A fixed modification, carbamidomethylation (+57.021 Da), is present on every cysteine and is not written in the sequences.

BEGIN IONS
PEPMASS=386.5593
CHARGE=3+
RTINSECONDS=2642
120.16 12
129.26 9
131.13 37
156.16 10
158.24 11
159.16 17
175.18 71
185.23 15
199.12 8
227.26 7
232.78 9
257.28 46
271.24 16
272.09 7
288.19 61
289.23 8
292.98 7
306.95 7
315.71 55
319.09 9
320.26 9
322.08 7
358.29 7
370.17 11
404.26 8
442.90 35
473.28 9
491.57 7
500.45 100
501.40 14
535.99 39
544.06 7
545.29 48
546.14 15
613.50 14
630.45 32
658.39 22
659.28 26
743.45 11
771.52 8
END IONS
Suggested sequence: SADRDLLVLR 99%
Mods: none; Calculated monoisotopic mass: 1156.6564 Da; Precursor mass error: -0.3 ppm; Share of listed intensity explained: 61%; Cleavages seen: 8 of 9; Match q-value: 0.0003; Protein match: histidine kinase (KEC54_15900, A0A1P8QT96); Protein's organism: Methylorubrum extorquens
Identified fragments: 131.13 a2, 158.24 y1-NH3, 159.16 b2, 175.18 y1, 271.24 y2-NH3, 288.19 y2, 442.90 y7++, 491.57 y8-H2O++, 500.45 y4, 501.40 y4 isotope, 535.99 y9++, 545.29 b5, 546.14 b5 isotope, 613.50 y5, 658.39 b6, 771.52 b7

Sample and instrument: The sample derives from Methylorubrum extorquens PA1. The sample: strain: PA1; material: bacterial cells. Protease: trypsin. Spectra were recorded on Orbitrap Fusion using HCD fragmentation. The fragment scans are low resolution (about ±0.5 m/z).